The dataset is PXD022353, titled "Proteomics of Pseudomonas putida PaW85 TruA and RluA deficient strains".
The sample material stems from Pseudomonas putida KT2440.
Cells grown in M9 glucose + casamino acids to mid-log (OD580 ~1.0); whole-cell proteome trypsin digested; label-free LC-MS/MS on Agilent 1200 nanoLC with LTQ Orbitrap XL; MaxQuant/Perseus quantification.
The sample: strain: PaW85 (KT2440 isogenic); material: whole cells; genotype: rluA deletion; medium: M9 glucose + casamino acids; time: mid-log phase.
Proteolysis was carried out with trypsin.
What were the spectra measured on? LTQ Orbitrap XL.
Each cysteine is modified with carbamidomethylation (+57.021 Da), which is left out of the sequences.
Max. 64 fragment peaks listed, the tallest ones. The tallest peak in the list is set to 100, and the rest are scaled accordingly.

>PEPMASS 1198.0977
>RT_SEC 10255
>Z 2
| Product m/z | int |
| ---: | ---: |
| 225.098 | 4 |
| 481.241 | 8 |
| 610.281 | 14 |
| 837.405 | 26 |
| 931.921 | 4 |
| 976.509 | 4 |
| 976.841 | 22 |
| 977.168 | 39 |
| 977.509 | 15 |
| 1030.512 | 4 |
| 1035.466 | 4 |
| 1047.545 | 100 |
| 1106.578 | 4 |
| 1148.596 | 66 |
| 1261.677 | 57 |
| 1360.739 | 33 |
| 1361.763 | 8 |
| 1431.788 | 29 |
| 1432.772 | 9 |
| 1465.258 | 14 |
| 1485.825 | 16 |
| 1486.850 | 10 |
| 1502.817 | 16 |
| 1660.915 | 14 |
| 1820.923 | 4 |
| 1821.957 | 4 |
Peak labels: 481.241 [y4]; 610.281 [y5]; 837.405 [y8]; 1030.512 [y10-NH3]; 1035.466 [b11]; 1047.545 [y10]; 1148.596 [y11]; 1261.677 [y12]; 1360.739 [y13]; 1431.788 [y14]; 1502.817 [y15]; 1660.915 [y17]; 1820.923 [y18]
Rank 1: FVEAGACGTAAVITPIGGIEYNGK [highly likely, 90%]
Modifications: only the fixed ones; Formula: C106H167N27O34S; Error: -3.4 ppm; Intensity explained: 71%; Cleavages seen: 11 of 23; Protein match: Branched-chain-amino-acid aminotransferase (ilvE, Q88H54); Measured neutral mass: 2394.181 Da; Order taken from the database: F1-A6, G8-T9, P15-I16, G17-I19, Y21-K24